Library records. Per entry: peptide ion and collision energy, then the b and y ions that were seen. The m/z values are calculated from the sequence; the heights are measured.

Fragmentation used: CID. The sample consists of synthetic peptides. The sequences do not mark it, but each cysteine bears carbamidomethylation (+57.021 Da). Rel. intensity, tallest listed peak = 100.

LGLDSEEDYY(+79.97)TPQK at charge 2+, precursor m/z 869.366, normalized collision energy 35
275.171 ... 3 [y2], 284.197 ... 2 [b3], 372.224 ... 87 [y3], 399.224 ... 24 [b4]
473.272 ... 53 [y4], 486.256 ... 7 [b5], 497.700 ... 16 [y7^2], 562.221 ... 36 [y8^2]
615.298 ... 15 [b6], 626.742 ... 26 [y9^2], 670.258 ... 20 [y10^2], 716.302 ... 100 [y5]
727.772 ... 16 [y11^2], 744.341 ... 39 [b7], 784.314 ... 90 [y12^2], 812.824 ... 80 [y13^2]
879.365 ... 42 [y6], 994.392 ... 100 [y7], 1022.431 ... 32 [b9], 1123.434 ... 78 [y8]
1252.477 ... 31 [y9], 1265.461 ... 47 [b10], 1339.509 ... 73 [y10], 1366.509 ... 46 [b11]
1454.536 ... 16 [y11], 1463.561 ... 9 [b12], 1591.620 ... 23 [b13]

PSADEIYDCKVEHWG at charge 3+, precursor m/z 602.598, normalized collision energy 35
185.092 ... 6 [b2], 256.129 ... 3 [b3], 262.119 ... 11 [y2], 371.156 ... 17 [b4]
399.178 ... 14 [y3], 458.211 ... 53 [y7^2], 500.199 ... 14 [b5], 515.724 ... 17 [y8^2]
528.220 ... 19 [y4], 590.253 ... 8 [b10^2], 613.283 ... 11 [b6], 627.289 ... 17 [y5]
653.798 ... 8 [y10^2], 704.308 ... 8 [b12^2], 718.319 ... 17 [y11^2], 755.383 ... 6 [y6]
772.838 ... 97 [b13^2], 776.346 ... 31 [b7], 811.351 ... 75 [y13^2], 854.867 ... 100 [y14^2]
891.373 ... 31 [b8], 915.414 ... 8 [y7], 1030.441 ... 11 [y8], 1193.504 ... 6 [y9]

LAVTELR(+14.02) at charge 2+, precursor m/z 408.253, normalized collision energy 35
185.128 ... 43 [b2], 189.135 ... 2 [y1], 284.197 ... 19 [b3], 302.219 ... 9 [y2]
316.192 ... 25 [y5^2], 385.245 ... 6 [b4], 431.261 ... 13 [y3], 514.287 ... 5 [b5]
532.309 ... 53 [y4], 627.371 ... 1 [b6], 631.377 ... 100 [y5], 702.414 ... 7 [y6]

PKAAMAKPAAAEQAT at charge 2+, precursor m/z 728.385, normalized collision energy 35
226.155 ... 3 [b2], 297.192 ... 3 [b3], 319.161 ... 3 [y3], 368.229 ... 4 [b4]
499.270 ... 9 [b5], 504.787 ... 3 [b11^2], 519.241 ... 1 [y5], 569.308 ... 7 [b12^2]
570.307 ... 22 [b6], 590.278 ... 2 [y6], 615.811 ... 2 [y13^2], 633.337 ... 70 [b13^2]
661.315 ... 2 [y7], 668.856 ... 100 [b14^2], 679.858 ... 4 [y14^2], 698.402 ... 39 [b7]
758.368 ... 28 [y8], 795.455 ... 1 [b8], 866.492 ... 5 [b9], 886.463 ... 11 [y9]
937.529 ... 11 [b10], 957.500 ... 12 [y10], 1008.566 ... 12 [b11], 1088.541 ... 7 [y11]
1137.609 ... 15 [b12], 1159.578 ... 5 [y12], 1230.615 ... 13 [y13], 1265.667 ... 1 [b13]

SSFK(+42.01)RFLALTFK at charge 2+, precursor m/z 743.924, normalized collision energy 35
294.181 ... 27 [y2], 395.229 ... 35 [y3], 398.211 ... 1 [b6^2], 454.753 ... 2 [b7^2]
490.272 ... 12 [b8^2], 492.245 ... 3 [b4], 508.313 ... 23 [y4], 546.814 ... 3 [b9^2]
579.350 ... 44 [y5], 583.358 ... 7 [y9^2], 597.338 ... 11 [b10^2], 648.346 ... 28 [b5]
656.892 ... 9 [y10^2], 670.872 ... 3 [b11^2], 692.434 ... 9 [y6], 700.408 ... 8 [y11^2]
795.415 ... 11 [b6], 839.503 ... 12 [y7], 908.499 ... 57 [b7], 979.536 ... 66 [b8]
995.604 ... 8 [y8], 1092.620 ... 100 [b9], 1165.709 ... 9 [y9], 1193.668 ... 74 [b10]
1312.778 ... 8 [y10], 1340.736 ... 49 [b11]

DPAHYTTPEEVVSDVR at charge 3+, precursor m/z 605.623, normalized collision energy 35
274.187 ... 16 [y2], 288.161 ... 3 [y5^2], 337.695 ... 3 [y6^2], 389.214 ... 19 [y3]
393.674 ... 2 [b7^2], 402.217 ... 3 [y7^2], 442.201 ... 1 [b8^2], 476.246 ... 60 [y4]
506.722 ... 12 [b9^2], 515.264 ... 40 [y9^2], 565.788 ... 4 [y10^2], 571.243 ... 59 [b10^2]
575.315 ... 80 [y5], 584.246 ... 2 [b5], 620.778 ... 100 [b11^2], 670.312 ... 87 [b12^2]
674.383 ... 18 [y6], 685.294 ... 4 [b6], 713.828 ... 41 [b13^2], 771.341 ... 12 [b14^2]
786.342 ... 24 [b7], 803.426 ... 8 [y7], 820.876 ... 7 [b15^2], 932.468 ... 1 [y8]
1012.437 ... 6 [b9], 1029.521 ... 1 [y9], 1141.480 ... 10 [b10], 1240.548 ... 2 [b11]